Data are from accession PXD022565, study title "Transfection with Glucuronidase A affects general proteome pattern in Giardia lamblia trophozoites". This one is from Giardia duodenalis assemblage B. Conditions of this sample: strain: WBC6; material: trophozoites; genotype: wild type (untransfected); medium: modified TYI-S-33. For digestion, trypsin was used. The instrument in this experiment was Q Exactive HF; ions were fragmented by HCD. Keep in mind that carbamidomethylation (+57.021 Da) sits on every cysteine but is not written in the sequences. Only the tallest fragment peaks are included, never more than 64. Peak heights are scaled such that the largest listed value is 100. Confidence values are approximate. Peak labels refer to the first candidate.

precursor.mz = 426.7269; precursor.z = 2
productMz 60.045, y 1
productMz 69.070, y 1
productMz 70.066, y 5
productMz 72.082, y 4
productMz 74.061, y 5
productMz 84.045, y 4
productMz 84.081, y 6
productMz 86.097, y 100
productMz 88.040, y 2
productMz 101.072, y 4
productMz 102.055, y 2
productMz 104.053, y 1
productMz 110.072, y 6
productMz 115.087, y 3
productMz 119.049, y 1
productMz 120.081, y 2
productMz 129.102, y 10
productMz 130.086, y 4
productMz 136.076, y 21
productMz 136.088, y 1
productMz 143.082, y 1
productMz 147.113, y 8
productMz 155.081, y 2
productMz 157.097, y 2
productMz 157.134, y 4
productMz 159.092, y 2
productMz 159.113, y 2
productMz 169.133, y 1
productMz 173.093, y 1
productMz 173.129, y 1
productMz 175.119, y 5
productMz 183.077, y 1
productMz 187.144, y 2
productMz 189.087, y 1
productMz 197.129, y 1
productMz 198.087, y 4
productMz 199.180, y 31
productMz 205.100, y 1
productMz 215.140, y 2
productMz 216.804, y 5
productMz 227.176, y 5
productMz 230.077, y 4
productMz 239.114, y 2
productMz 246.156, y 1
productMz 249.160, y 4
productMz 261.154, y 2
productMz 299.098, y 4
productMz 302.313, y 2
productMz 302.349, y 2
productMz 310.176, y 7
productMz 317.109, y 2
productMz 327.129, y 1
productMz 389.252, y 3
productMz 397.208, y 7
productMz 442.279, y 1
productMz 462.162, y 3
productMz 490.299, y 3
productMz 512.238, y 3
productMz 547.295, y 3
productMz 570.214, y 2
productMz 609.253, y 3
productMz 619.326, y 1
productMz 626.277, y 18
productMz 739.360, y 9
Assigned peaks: 60.05 -> immonium S; 84.08 -> immonium K-NH3; 86.10 -> immonium L/I; 88.04 -> immonium D; 129.10 -> y1-H2O; 130.09 -> y1-NH3; 136.08 -> immonium Y; 147.11 -> y1; 199.18 -> a2; 227.18 -> b2; 230.08 -> int ND; 299.10 -> int NDS-H2O; 310.18 -> y2; 317.11 -> int NDS; 397.21 -> y3; 512.24 -> y4; 609.25 -> y5-NH3; 626.28 -> y5; 739.36 -> y6
Suggested sequence: LLNDSYK
Probability: 99%
Modifications: none; Elemental formula: C38H61N9O13; Precursor error: +0.4 ppm; Share of listed intensity explained: 69%; Measured neutral mass: 851.439 Da; Stretches of unproven order: none